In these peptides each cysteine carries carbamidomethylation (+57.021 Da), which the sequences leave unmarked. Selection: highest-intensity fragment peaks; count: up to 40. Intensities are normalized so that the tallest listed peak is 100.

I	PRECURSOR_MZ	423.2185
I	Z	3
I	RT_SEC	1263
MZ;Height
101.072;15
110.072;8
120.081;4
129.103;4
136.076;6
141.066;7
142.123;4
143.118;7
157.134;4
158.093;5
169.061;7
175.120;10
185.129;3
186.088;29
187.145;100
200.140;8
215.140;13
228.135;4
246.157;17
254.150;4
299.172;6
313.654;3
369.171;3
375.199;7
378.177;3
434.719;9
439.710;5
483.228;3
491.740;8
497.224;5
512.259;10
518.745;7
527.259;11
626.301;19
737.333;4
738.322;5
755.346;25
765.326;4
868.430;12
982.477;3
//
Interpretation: TLANLENHEAR
Confidence in the match: 99%
Formula: C52H86N18O19 | Calculated mass: 1266.6317 Da | Precursor mass error: +1.6 ppm | Share of listed intensity explained: 82% | Bonds covered: 9 of 10 | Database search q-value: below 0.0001 | Protein match: Major facilitator superfamily transporter (FUG_LOCUS179081, A0A2H3GPJ4) | Position in protein: 157-167 | Measured neutral mass: 1266.634 Da | Residues whose order the peaks leave open: T1-L2
Interpreted peaks: 110.072 -> immonium H, 157.134 -> int LA-CO, 158.093 -> y(1)-NH3, 175.120 -> y(1), 185.129 -> int LA, 186.088 -> int AN, 187.145 -> a(2), 200.140 -> int NL-CO, 215.140 -> b(2), 228.135 -> int NL, 246.157 -> y(2), 299.172 -> int LAN, 313.654 -> y(5)++, 369.171 -> y(6)-H2O++, 375.199 -> y(3), 378.177 -> y(6)++, 434.719 -> y(7)++, 483.228 -> y(8)-NH3++, 491.740 -> y(8)++, 512.259 -> y(4), 518.745 -> y(9)-NH3++, 527.259 -> y(9)++, 626.301 -> y(5), 737.333 -> y(6)-H2O, 738.322 -> y(6)-NH3, 755.346 -> y(6), 868.430 -> y(7), 982.477 -> y(8)

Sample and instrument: This sample is of Fusarium graminearum origin. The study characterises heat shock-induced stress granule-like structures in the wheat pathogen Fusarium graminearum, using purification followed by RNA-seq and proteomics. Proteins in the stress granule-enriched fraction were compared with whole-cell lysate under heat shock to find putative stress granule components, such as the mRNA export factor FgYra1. Recorded for this sample: extract: stress granule-enriched fraction. Enzyme: trypsin. Instrument for these spectra: Q Exactive.